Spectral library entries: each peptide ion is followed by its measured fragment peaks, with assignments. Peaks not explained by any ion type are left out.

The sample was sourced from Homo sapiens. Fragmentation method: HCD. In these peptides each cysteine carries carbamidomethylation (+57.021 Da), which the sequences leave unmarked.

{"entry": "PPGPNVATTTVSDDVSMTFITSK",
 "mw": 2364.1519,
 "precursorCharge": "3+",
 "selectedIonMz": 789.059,
 "msms": {"104.053": [113, "immonium M"], "120.081": [504, "immonium F"], "129.102": [435, "y1-H2O"], "130.086": [149, "y1-NH3"], "147.113": [290, "y1"], "234.145": [236, "y2"], "318.093": [415, "internal SDD"], "318.148": [269, "internal VSM"], "335.192": [512, "y3"], "417.162": [184, "internal VSDD"], "448.276": [222, "y4"], "562.300": [236, "b6"], "595.346": [209, "y5"], "633.335": [364, "b7"], "696.394": [315, "y6"], "716.367": [95, "b8-H2O"], "734.384": [238, "b8"], "817.421": [232, "b9-H2O"], "827.433": [382, "y7"], "835.428": [213, "b9"], "914.465": [999, "y8"], "918.468": [617, "b10-H2O"], "936.478": [501, "b10"], "1013.534": [184, "y9"], "1035.547": [457, "b11"], "1122.578": [95, "b12"], "1128.559": [189, "y10"], "1243.590": [212, "y11"], "1330.620": [413, "y12"], "1352.630": [474, "b14"]}}
Probability correct: 99%